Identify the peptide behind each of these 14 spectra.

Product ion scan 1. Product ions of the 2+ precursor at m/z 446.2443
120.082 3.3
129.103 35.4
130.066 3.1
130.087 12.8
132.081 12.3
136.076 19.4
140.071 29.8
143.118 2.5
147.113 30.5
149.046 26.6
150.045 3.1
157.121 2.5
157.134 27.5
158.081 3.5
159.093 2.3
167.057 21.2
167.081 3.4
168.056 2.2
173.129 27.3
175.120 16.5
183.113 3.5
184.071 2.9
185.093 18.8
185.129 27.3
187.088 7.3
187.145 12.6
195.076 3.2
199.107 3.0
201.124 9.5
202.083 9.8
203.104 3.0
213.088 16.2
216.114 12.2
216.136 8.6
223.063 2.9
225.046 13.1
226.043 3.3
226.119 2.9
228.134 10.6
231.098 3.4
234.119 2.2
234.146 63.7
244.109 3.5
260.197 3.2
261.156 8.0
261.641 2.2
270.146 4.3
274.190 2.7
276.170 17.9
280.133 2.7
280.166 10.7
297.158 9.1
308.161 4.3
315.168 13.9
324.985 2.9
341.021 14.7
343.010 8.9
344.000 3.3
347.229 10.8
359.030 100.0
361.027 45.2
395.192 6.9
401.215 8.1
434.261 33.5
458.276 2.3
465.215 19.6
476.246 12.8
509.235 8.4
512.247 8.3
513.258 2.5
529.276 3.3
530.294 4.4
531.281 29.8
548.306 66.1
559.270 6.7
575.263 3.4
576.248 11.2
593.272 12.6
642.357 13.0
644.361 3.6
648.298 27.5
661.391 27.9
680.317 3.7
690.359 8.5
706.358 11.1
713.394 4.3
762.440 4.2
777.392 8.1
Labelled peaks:
129.103: y1-H2O
130.087: y1-NH3
147.113: y1
203.104: a2
213.088: b2-H2O
216.136: y2-H2O
231.098: b2
234.146: y2
297.158: internal-INS-H2O
315.168: internal-INS
347.229: y3
434.261: y4
530.294: y5-H2O
531.281: y5-NH3
548.306: y5
644.361: y6-NH3
661.391: y6
762.440: y7
Best candidate: ETINSISK
How sure: 0.99
Runners-up: -
Molecular formula: C37H66N10O15
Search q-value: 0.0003

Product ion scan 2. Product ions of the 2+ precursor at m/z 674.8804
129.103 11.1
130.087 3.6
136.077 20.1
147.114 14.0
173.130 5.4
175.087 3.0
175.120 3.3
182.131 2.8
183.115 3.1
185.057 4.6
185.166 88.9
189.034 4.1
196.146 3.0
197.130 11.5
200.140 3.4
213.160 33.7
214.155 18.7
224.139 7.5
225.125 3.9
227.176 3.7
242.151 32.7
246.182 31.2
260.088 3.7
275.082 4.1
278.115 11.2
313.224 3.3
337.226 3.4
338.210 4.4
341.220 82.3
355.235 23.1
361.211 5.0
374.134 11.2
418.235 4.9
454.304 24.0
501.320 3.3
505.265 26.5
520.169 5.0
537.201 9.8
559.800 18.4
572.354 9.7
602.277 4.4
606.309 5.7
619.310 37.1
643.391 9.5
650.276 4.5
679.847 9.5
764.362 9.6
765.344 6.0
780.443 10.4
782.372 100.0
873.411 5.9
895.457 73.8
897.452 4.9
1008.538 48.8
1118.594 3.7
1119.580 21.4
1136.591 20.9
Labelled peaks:
129.103: y1-H2O
130.087: y1-NH3
136.077: immonium Y
147.114: y1
185.166: a2
213.160: b2
214.155: internal-IQ-CO
227.176: internal-LI
242.151: internal-IQ
246.182: y2
260.088: internal-SGD
278.115: internal-YN
313.224: a3
341.220: b3
355.235: internal-IQL
361.211: y3
374.134: internal-NSGD
418.235: y4
454.304: b4
505.265: y5
559.800: y10-H2O++
602.277: y6-NH3
619.310: y6
764.362: y7-H2O
765.344: y7-NH3
782.372: y7
895.457: y8
1008.538: y9
1118.594: y10-H2O
1119.580: y10-NH3
1136.591: y10
Best candidate: VIQLIYNSGDVK
How sure: 0.99
Runners-up: -
Molecular formula: C61H101N15O19
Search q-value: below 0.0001

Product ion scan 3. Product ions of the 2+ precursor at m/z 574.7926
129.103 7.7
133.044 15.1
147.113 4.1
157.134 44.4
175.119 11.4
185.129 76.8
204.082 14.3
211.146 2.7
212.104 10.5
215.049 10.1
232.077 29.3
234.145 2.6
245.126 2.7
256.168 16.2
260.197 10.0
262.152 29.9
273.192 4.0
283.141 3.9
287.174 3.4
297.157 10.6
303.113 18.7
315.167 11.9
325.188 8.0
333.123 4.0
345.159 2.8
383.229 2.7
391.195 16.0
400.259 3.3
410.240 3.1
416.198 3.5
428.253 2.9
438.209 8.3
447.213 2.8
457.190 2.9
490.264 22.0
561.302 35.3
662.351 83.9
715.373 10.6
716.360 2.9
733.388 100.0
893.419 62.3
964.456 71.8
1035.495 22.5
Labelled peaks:
133.044: immonium C(cam)
157.134: a2
175.119: y1
185.129: b2
204.082: internal-AC(cam)-CO
232.077: internal-AC(cam)
245.126: y2-NH3
256.168: b3
262.152: y2
303.113: internal-AAC(cam)
333.123: internal-C(cam)AT
391.195: y3
416.198: b4
438.209: y8-H2O++
447.213: y8++
490.264: y4
561.302: y5
662.351: y6
715.373: y7-H2O
716.360: y7-NH3
733.388: y7
893.419: y8
964.456: y9
1035.495: y10
Best candidate: LAAC(cam)ATAVESR
How sure: 0.99
Runners-up: -
Molecular formula: C46H81N15O17S
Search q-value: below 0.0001

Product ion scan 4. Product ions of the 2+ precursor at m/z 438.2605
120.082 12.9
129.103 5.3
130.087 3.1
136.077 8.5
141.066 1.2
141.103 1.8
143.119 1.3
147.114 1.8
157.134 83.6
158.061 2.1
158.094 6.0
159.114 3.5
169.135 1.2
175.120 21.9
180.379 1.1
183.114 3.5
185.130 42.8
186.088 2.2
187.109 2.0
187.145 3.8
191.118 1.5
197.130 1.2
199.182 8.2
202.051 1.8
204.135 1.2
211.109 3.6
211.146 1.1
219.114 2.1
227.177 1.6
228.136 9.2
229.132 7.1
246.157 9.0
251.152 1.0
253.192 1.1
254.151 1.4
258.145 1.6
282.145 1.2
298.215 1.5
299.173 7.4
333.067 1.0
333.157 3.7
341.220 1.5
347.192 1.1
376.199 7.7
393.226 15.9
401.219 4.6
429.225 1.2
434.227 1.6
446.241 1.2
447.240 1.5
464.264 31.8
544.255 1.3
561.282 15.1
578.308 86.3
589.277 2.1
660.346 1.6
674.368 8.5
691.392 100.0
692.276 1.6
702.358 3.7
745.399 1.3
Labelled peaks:
120.082: immonium F
157.134: a2
158.094: y1-NH3
175.120: y1
185.130: b2
186.088: internal-NA
191.118: internal-AF-CO
199.182: internal-LL-CO
219.114: internal-AF
227.177: internal-LL
228.136: internal-LN
229.132: y2-NH3
246.157: y2
298.215: b3
299.173: internal-LNA
333.157: internal-NAF
341.220: internal-LLN
376.199: y3-NH3
393.226: y3
446.241: internal-LNAF
447.240: y4-NH3
464.264: y4
561.282: y5-NH3
578.308: y5
674.368: y6-NH3
691.392: y6
Best candidate: ALLNAFAR
How sure: 0.99
Runners-up: -
Molecular formula: C40H66N12O10
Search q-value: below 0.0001

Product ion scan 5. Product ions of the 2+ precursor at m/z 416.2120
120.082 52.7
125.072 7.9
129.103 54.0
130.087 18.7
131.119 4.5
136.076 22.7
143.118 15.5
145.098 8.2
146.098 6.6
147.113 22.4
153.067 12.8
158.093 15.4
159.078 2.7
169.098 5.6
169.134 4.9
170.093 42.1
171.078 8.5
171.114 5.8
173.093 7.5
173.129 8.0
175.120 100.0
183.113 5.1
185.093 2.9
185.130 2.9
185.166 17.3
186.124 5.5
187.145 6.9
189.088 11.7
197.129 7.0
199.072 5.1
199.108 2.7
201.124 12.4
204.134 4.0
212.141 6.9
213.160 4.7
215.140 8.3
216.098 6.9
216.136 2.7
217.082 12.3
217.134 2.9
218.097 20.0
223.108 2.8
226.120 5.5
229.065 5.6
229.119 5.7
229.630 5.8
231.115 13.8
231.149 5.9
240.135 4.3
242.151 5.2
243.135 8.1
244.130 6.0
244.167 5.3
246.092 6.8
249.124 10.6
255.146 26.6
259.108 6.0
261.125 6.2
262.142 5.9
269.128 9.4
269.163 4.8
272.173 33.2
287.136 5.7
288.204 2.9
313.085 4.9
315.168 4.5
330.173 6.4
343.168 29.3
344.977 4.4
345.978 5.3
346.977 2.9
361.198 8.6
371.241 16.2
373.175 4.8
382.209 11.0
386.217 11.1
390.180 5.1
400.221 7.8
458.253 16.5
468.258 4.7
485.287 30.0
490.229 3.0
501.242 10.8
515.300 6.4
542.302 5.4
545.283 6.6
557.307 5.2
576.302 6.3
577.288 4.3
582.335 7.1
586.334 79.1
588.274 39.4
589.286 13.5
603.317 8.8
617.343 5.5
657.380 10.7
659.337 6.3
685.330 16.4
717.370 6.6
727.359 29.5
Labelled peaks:
158.093: y1-NH3
175.120: y1
218.097: a2
229.065: b2-NH3
246.092: b2
255.146: y2-NH3
272.173: y2
315.168: internal-TNV
371.241: y3
468.258: y4-NH3
485.287: y4
586.334: y5
717.370: y6
Best candidate: NMTNVPR
How sure: 0.99
Runners-up: -
Molecular formula: C33H58N12O11S
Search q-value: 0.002

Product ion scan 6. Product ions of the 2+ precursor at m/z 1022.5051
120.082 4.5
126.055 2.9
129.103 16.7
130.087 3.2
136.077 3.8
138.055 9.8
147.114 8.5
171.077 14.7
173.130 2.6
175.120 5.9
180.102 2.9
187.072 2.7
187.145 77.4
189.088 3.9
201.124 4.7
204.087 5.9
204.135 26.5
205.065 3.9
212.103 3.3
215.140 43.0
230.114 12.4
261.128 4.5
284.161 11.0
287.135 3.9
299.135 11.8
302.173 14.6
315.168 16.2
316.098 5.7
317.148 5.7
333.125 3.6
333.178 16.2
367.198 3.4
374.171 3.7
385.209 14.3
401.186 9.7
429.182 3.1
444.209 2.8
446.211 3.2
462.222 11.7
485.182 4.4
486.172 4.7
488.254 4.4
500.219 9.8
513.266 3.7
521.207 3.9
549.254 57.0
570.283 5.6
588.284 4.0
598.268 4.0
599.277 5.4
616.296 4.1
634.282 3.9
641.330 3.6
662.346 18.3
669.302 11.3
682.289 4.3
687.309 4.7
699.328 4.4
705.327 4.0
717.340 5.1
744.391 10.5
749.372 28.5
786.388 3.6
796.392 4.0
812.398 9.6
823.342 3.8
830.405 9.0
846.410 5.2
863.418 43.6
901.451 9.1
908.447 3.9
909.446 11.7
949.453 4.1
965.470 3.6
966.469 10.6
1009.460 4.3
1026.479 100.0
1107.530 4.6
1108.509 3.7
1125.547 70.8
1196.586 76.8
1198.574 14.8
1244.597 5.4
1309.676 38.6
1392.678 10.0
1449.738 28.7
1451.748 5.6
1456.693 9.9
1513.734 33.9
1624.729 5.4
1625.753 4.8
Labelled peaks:
129.103: y1-H2O
130.087: y1-NH3
136.077: immonium Y
147.114: y1
171.077: internal-ST-H2O
173.130: internal-IS-CO
187.072: internal-EG
187.145: a2
189.088: internal-ST
201.124: internal-IS
204.135: y2
205.065: internal-GM(ox)
212.103: internal-TQ-H2O
215.140: b2
230.114: internal-TQ
261.128: internal-M(ox)L
284.161: b3-H2O
287.135: internal-TQG
299.135: internal-STQ-H2O
302.173: b3
315.168: y3-H2O
317.148: internal-STQ
333.125: internal-QGM(ox)
333.178: y3
374.171: internal-STQG
385.209: b4-H2O
444.209: y4-H2O
446.211: internal-QGM(ox)L
462.222: y4
513.266: b5-H2O
549.254: y5
662.346: y6
749.372: y7
812.398: y15-H2O++
830.405: b8-H2O
863.418: y8
901.451: b9-H2O
1009.460: y9-NH3
1026.479: y9
1107.530: y10-H2O
1125.547: y10
1196.586: y11
1309.676: y12
1449.738: y14-CH4SO
1456.693: y13
1513.734: y14
Best candidate: TISTQGM(ox)LAVYNSLSEEGK
How sure: 0.99
Runners-up: -
Molecular formula: C86H142N22O33S
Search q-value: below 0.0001

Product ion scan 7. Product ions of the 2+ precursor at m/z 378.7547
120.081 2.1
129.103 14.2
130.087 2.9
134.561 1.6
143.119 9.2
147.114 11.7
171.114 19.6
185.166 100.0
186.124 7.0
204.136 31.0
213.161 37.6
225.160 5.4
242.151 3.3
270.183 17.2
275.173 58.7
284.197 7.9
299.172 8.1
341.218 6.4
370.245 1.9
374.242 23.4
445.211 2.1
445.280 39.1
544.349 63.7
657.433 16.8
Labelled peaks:
129.103: y1-H2O
130.087: y1-NH3
143.119: internal-VA-CO
147.114: y1
171.114: internal-VA
185.166: a2
186.124: y2-H2O
204.136: y2
213.161: b2
242.151: internal-AVA
270.183: internal-VAV
275.173: y3
284.197: internal-LVA
299.172: internal-AVAG
341.218: internal-VAVA
370.245: precursor-NH3++
374.242: y4
445.280: y5
544.349: y6
657.433: y7
Best candidate: VLVAVAGK
How sure: 0.99
Runners-up: -
Molecular formula: C35H65N9O9
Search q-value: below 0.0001

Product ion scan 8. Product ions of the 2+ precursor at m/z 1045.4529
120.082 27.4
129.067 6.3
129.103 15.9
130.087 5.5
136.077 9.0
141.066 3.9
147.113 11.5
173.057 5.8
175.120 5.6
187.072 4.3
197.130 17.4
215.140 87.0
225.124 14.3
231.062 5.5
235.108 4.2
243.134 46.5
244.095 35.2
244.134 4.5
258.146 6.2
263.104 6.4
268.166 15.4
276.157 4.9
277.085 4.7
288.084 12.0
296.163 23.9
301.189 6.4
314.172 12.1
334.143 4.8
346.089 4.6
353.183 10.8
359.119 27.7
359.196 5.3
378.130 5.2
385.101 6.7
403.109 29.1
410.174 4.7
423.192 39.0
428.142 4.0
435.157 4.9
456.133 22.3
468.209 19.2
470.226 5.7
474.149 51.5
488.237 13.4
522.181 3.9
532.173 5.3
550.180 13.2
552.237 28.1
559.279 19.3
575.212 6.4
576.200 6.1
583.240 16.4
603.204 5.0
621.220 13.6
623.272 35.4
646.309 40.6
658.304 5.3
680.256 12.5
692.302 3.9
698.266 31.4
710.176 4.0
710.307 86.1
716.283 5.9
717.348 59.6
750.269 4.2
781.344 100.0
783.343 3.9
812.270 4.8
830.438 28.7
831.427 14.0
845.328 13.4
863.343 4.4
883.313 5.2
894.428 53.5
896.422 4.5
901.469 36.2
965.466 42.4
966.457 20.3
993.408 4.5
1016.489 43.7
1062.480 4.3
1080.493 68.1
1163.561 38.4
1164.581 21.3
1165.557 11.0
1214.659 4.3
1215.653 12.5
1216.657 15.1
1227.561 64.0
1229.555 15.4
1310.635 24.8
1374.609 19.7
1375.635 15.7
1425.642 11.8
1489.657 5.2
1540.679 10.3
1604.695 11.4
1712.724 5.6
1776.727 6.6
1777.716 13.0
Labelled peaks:
120.082: immonium F
129.067: internal-AG
129.103: y1-H2O
130.087: y1-NH3
147.113: y1
173.057: internal-GD
187.072: internal-DA
215.140: a2
225.124: b2-H2O
231.062: internal-DD
235.108: internal-DF-CO
243.134: b2
244.095: internal-AGD
258.146: y2-H2O
263.104: internal-DF
276.157: y2
277.085: internal-EM(ox)
288.084: internal-GDD
296.163: b3-H2O
314.172: b3
334.143: internal-FDA
346.089: internal-DDD
353.183: b4-H2O
359.119: internal-AGDD
359.196: y3-CH4SO
378.130: internal-DDF
403.109: internal-GDDD
410.174: internal-DFF
423.192: y3
435.157: internal-SAEM(ox)
468.209: b5-H2O
488.237: y4-CH4SO
552.237: y4
583.240: b6-H2O
623.272: y5
646.309: y6-CH4SO
692.302: y6-H2O
698.266: b7-H2O
710.307: y6
716.283: b7
717.348: y7-CH4SO
781.344: y7
845.328: b8-H2O
863.343: b8
894.428: y8
901.469: y9-CH4SO
965.466: y9
1016.489: y10-CH4SO
1062.480: y10-H2O
1080.493: y10
1163.561: y11-CH4SO
1227.561: y11
1310.635: y12-CH4SO
1489.657: y13
1540.679: y14-CH4SO
1604.695: y14
1776.727: y16
1777.716: y16 isotope
Best candidate: ELAGDDDFFDALASAEM(ox)EK
How sure: 0.99
Runners-up: -
Molecular formula: C89H132N20O36S
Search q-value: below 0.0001

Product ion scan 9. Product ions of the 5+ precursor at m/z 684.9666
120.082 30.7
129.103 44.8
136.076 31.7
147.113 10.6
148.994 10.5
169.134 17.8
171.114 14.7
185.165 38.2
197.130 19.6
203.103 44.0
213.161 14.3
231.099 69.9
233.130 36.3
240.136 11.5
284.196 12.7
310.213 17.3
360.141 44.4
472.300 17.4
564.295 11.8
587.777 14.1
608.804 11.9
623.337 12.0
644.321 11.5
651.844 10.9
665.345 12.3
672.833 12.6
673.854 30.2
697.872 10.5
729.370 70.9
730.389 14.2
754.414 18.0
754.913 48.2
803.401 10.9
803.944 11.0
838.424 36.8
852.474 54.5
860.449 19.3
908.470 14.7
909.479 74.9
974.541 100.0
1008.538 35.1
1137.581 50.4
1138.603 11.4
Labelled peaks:
120.082: immonium F
129.103: y1-H2O
136.076: immonium Y
147.113: y1
171.114: b2
284.196: b3
310.213: internal-PVL
608.804: b11++
665.345: b12++
697.872: y12++
729.370: b13++
754.414: y13++
803.944: y14++
852.474: y15++
860.449: y8-NH3
974.541: y9
Best candidate: LGLVEC(cam)VNHGHLQPYPVLYEKPGDFVAQIK
How sure: 0.90
Runners-up: -
Molecular formula: C158H242N40O43S
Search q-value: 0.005

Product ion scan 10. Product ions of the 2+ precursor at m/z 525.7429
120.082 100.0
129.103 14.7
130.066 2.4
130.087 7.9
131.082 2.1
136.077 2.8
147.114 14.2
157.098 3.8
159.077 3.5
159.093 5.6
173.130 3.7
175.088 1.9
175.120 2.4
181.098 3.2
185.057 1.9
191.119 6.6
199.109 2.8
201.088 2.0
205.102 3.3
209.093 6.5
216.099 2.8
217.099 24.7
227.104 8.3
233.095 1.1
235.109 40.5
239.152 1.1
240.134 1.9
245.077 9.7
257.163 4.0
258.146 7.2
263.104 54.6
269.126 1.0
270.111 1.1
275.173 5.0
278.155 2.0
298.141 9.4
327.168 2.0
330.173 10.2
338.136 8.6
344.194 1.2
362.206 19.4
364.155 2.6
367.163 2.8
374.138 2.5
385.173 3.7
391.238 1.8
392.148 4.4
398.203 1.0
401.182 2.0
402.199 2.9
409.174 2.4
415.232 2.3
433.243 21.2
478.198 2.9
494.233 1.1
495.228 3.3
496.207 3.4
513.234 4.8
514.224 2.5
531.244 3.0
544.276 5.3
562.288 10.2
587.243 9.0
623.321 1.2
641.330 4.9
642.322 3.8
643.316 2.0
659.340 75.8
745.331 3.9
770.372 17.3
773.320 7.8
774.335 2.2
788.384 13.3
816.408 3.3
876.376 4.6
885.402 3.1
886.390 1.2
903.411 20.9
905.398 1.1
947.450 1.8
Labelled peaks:
120.082: immonium F
129.103: y1-H2O
130.087: y1-NH3
131.082: internal-AS-CO
147.114: y1
159.077: internal-AS
199.109: internal-EP-CO
201.088: internal-EA
209.093: internal-EP-H2O
216.099: internal-SQ
227.104: internal-EP
235.109: a2
245.077: internal-DE
257.163: y2-H2O
258.146: y2-NH3
263.104: b2
275.173: y2
298.141: internal-PEA
330.173: y6++
344.194: y3-H2O
362.206: y3
364.155: a3
374.138: b3-H2O
385.173: internal-PEAS
392.148: b3
415.232: y4-H2O
433.243: y4
513.234: internal-PEASQ
544.276: y5-H2O
562.288: y5
641.330: y6-H2O
659.340: y6
770.372: y7-H2O
788.384: y7
885.402: y8-H2O
886.390: y8-NH3
903.411: y8
Best candidate: FDEPEASQK
How sure: 0.99
Runners-up: -
Molecular formula: C45H67N11O18
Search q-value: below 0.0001

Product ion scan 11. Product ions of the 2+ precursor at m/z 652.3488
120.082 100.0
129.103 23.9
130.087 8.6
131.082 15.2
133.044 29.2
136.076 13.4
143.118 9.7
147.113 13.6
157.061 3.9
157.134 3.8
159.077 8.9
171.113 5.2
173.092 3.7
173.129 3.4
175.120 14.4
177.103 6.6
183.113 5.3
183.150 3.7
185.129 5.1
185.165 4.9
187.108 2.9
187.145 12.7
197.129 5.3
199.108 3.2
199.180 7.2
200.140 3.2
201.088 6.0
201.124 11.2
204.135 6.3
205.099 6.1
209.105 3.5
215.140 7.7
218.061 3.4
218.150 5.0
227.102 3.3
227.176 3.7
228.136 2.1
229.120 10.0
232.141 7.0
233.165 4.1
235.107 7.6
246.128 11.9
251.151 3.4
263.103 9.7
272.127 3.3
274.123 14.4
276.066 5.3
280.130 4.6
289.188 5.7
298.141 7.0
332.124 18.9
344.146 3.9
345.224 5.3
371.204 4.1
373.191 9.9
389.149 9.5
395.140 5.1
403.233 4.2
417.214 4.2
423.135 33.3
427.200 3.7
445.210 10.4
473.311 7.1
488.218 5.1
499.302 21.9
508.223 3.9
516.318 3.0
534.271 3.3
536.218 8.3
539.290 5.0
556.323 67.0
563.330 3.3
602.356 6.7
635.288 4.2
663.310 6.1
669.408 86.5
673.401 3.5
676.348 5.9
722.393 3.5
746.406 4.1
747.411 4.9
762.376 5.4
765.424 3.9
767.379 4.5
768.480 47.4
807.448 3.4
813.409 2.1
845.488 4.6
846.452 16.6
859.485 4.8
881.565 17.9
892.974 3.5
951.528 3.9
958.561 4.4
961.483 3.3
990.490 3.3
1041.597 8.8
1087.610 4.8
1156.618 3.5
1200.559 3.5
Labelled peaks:
120.082: immonium F
133.044: immonium C(cam)
143.118: internal-IG-CO
171.113: internal-IG
175.120: y1
228.136: internal-GLG
232.141: y2
235.107: a2
246.128: internal-C(cam)L-CO
263.103: b2
274.123: internal-C(cam)L
276.066: internal-DC(cam)
345.224: y3
373.191: internal-C(cam)LV
389.149: internal-DC(cam)L
395.140: a3
423.135: b3
488.218: internal-DC(cam)LV
499.302: y5
508.223: a4
536.218: b4
539.290: y6-NH3
556.323: y6
635.288: b5
669.408: y7
768.480: y8
881.565: y9
1041.597: y10
1156.618: y11
Best candidate: FDC(cam)LVIGPGLGR
How sure: 0.99
Runners-up: -
Molecular formula: C58H94N16O16S
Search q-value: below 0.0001

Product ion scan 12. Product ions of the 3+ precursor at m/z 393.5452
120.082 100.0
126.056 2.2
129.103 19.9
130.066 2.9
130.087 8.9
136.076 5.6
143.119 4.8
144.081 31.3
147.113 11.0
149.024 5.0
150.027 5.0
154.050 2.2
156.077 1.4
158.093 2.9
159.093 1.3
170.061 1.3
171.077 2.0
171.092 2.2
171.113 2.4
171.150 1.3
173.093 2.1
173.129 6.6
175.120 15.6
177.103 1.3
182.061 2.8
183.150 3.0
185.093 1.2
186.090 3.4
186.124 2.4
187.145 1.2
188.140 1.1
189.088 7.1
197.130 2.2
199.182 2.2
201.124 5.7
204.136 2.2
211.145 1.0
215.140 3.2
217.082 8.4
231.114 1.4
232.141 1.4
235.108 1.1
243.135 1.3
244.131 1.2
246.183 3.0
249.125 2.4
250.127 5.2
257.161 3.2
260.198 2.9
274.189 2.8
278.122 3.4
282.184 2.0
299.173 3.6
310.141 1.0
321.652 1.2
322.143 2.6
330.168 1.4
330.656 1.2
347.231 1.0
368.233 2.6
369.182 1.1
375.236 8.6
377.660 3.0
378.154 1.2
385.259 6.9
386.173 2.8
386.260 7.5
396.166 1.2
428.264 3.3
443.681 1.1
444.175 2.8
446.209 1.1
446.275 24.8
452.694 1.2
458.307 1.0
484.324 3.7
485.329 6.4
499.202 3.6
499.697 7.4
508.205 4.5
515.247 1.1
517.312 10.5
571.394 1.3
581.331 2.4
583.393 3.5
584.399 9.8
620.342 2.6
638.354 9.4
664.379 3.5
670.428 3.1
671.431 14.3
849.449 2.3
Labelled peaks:
120.082: immonium F
143.119: internal-IG-CO
158.093: y1-NH3
171.113: internal-IG
173.093: internal-AT
173.129: internal-TV-CO
175.120: y1
186.090: internal-GQ
189.088: a2
201.124: internal-TV
215.140: internal-EI-CO
217.082: b2
243.135: internal-EI
244.131: internal-AAT
257.161: y2-NH3
274.189: y2
299.173: internal-IGQ
330.168: b3
369.182: b4-H2O
375.236: y3
428.264: y4-H2O
446.275: y4
515.247: b5
517.312: y5
664.379: y6
Best candidate: SEIGQFAATVR
How sure: 0.99
Runners-up: -
Molecular formula: C51H83N15O17
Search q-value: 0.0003

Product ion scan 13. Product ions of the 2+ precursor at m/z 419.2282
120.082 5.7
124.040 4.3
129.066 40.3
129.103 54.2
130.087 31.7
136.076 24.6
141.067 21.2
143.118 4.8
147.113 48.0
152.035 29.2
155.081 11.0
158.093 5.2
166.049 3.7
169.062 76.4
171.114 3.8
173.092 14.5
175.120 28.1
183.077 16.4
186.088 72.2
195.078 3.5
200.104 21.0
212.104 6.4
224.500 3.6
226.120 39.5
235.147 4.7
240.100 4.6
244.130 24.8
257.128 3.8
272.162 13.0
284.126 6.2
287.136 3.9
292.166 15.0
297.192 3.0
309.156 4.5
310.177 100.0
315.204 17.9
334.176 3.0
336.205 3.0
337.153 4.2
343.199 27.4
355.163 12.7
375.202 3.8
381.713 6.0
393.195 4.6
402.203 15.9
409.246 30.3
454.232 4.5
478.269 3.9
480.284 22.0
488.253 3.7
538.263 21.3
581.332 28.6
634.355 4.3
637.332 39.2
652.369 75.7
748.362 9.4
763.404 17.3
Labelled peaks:
129.103: y1-H2O
130.087: y1-NH3
136.076: immonium Y
143.118: internal-AV-CO
147.113: y1
155.081: internal-AT-H2O
158.093: a2
169.062: b2-NH3
171.114: internal-AV
173.092: internal-AT
186.088: b2
200.104: internal-QA
226.120: internal-ATA-H2O
240.100: b3-NH3
244.130: internal-ATA
257.128: b3
272.162: internal-TAV
292.166: y2-H2O
310.177: y2
334.176: internal-AVY
343.199: internal-ATAV
381.713: y7-H2O++
409.246: y3
480.284: y4
581.332: y5
634.355: y6-H2O
652.369: y6
763.404: y7-NH3
Best candidate: GQATAVYK
How sure: 0.99
Runners-up: -
Molecular formula: C37H60N10O12
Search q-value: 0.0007

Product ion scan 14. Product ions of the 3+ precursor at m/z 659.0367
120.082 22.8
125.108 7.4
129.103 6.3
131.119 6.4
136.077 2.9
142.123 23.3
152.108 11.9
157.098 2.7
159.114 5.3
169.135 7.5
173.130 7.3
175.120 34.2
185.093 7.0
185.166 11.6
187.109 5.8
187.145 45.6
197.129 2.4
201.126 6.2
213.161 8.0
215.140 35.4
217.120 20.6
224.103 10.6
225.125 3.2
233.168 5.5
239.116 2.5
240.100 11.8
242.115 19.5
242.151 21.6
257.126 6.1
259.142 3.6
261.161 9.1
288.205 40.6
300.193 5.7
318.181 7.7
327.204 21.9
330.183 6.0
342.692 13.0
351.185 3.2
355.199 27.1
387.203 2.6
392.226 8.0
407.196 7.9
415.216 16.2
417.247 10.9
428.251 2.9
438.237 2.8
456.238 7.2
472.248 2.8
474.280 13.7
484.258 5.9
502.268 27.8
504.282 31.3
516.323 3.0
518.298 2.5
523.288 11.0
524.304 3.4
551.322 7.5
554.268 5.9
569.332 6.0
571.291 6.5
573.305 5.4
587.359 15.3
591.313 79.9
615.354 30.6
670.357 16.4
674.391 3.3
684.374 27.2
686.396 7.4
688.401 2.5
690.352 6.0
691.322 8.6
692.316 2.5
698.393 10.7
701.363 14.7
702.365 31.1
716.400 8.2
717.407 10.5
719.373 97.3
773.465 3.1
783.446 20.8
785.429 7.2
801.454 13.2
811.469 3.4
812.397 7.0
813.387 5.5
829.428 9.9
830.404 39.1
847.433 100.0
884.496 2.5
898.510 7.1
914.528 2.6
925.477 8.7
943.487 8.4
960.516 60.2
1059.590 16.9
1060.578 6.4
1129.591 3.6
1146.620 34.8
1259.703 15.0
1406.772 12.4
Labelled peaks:
120.082: immonium F
157.098: internal-PS-CO
159.114: internal-SV-CO
173.130: internal-LS-CO
175.120: y1
185.093: internal-PS
185.166: internal-VL-CO
187.109: internal-SV
187.145: a2
197.129: b2-H2O
201.126: internal-LS
213.161: internal-VL
215.140: b2
224.103: internal-PSG-H2O
233.168: internal-LF-CO
242.115: internal-PSG
242.151: internal-LQ
257.126: internal-QQ
261.161: internal-LF
288.205: y2
300.193: internal-LSV
318.181: internal-GLF
351.185: y6-H2O++
355.199: internal-PSGL
415.216: y7-H2O++
417.247: y3
428.251: internal-SVLQ
438.237: b5-H2O
472.248: y8-NH3++
502.268: internal-PSGLF
504.282: y4
551.322: b6-H2O
569.332: b6
573.305: y5-H2O
591.313: y5
615.354: internal-PSGLFL
698.393: b7-H2O
701.363: y6-H2O
716.400: b7
719.373: y6
811.469: b8-H2O
829.428: y7-H2O
830.404: y7-NH3
847.433: y7
898.510: b9-H2O
943.487: y8-NH3
960.516: y8
1059.590: y9
1129.591: y10-NH3
1146.620: y10
1259.703: y11
1406.772: y12
Best candidate: LTPSGLFLSVLQQSSEIR
How sure: 0.99
Runners-up: -
Molecular formula: C88H147N23O28
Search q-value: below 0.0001

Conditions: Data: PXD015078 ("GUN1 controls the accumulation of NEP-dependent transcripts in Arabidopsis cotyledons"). Sample species: Arabidopsis thaliana. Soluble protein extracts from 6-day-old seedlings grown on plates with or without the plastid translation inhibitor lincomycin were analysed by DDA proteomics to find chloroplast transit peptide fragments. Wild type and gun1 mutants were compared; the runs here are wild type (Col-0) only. Protease used: trypsin. Data acquired on Q Exactive.